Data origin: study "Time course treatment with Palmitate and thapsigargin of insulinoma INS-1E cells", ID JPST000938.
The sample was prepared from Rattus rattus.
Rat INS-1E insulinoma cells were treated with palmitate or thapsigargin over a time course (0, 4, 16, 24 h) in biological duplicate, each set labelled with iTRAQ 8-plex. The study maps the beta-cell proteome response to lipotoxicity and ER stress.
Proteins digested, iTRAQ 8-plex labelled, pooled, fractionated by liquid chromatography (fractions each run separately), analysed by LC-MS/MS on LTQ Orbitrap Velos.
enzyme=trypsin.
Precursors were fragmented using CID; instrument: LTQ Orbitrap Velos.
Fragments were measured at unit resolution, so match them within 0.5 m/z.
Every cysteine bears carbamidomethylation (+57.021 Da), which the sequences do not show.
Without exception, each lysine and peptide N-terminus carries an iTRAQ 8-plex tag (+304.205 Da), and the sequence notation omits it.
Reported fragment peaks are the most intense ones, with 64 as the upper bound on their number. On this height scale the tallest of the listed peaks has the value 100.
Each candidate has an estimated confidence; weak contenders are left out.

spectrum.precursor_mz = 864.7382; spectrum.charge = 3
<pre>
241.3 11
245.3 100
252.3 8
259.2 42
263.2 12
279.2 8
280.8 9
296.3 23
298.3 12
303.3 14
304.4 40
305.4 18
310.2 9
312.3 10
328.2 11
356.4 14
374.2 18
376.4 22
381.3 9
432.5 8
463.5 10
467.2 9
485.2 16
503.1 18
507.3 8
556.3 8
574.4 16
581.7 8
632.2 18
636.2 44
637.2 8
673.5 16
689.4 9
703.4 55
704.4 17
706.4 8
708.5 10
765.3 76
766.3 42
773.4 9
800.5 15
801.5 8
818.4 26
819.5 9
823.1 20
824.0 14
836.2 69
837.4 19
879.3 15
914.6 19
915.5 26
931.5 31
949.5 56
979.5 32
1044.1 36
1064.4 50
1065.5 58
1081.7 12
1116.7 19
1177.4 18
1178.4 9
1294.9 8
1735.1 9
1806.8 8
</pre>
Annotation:
* 263.2 = y2
* 507.3 = y4
* 636.2 = y5
* 765.3 = y6
* 836.2 = y7
* 949.5 = y8
* 1064.4 = y9
* 1177.4 = y10
* 1065.5 = y19^2
* 376.4 = b1
* 463.5 = b2
* 280.8 = b3^2
* 708.5 = b11^2
* 879.3 = b14^2
* 914.6 = b15^2
* 374.2 = y3-H2O
* 818.4 = y7-H2O
* 637.2 = y5+i
* 766.3 = y6+i
* 819.5 = y7-H2O+i
* 837.4 = y7+i
* 1178.4 = y10+i
Proposed peptide: ASPARAPCTQALDLAEEDEED, almost certain, 99%
Molecular formula: C99[13C]7H170N29[15N]O43S | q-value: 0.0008 | Measured neutral mass: 2591.193 Da